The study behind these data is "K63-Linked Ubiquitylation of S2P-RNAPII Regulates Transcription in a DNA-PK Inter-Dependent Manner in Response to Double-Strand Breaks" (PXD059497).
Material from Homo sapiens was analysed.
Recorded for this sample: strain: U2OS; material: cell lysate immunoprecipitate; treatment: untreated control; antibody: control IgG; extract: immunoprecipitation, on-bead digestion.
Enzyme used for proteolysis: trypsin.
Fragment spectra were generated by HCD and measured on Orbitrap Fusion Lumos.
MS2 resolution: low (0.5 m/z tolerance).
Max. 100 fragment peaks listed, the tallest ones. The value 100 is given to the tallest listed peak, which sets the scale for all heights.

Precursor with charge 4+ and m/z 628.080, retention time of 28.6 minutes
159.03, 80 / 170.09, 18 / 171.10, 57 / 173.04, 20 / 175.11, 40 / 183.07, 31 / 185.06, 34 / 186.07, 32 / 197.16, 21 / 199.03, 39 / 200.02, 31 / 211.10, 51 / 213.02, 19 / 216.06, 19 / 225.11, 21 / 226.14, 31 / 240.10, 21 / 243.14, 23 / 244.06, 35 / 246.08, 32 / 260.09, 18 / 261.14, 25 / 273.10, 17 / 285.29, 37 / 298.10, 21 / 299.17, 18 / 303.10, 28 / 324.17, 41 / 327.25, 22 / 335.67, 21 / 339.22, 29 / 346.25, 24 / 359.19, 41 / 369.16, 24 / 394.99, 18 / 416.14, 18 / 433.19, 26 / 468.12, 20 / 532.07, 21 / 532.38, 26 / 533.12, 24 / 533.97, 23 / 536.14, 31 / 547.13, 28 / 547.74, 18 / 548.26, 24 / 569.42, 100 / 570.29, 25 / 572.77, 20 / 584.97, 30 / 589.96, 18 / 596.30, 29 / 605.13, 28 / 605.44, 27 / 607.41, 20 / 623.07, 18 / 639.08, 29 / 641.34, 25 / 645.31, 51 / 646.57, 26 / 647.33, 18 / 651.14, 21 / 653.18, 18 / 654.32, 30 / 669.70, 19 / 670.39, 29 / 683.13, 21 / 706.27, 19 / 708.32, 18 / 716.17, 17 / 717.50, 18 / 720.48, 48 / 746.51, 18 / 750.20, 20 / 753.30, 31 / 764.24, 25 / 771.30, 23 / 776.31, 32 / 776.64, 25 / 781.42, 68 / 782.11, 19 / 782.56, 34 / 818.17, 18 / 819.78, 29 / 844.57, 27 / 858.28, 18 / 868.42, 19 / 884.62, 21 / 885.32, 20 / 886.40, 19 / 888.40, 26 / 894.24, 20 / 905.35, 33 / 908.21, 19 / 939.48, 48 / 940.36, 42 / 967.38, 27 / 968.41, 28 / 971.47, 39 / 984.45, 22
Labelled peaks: [(246.08, "y_2"), (359.19, "y_3"), (569.42, "y_5"), (285.29, "y_5 2+"), (706.27, "y_6"), (651.14, "y_11 2+"), (433.19, "b_3"), (596.30, "b_4"), (653.18, "b_5"), (327.25, "b_5 2+"), (781.42, "b_6"), (967.38, "b_7"), (605.44, "b_9 2+"), (720.48, "b_11 2+"), (159.03, "imm W"), (570.29, "y_5 M+1")]
Interpretation: YRLYGQWKNETYNSHPLLVK
Confidence in the match: high
Next best: none close
Formula: C117H173N31O31 | Cleavages seen: 11 of 19 | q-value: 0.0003 | From protein: THO complex subunit 2 (THOC2, Q8NI27) | Species: Homo sapiens | Precursor neutral mass: 2508.291 Da | Stretches of unproven order: Y1-L3, K8-N9, E10-T11, Y12-S14, P16-L17, V19-K20